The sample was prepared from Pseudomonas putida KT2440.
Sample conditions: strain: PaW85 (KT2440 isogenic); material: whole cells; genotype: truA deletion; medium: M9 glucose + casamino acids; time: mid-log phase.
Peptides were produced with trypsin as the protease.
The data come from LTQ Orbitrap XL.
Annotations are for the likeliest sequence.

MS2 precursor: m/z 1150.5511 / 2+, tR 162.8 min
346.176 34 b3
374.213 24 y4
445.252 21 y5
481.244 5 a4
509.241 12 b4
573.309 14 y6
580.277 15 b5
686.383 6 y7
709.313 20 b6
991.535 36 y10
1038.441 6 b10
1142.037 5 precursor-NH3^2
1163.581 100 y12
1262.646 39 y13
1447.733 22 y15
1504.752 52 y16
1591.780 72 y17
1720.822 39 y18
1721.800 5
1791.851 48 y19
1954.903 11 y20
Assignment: TPFYAESGGQVGDTGFLQAGAAR - 0.99
Precursor mass error: +0.3 ppm
Explained intensity: 99%
Backbone bonds with an ion: 13 of 22
From protein: Alanine--tRNA ligase (alaS, Q88EI8)
Protein's organism: Pseudomonas putida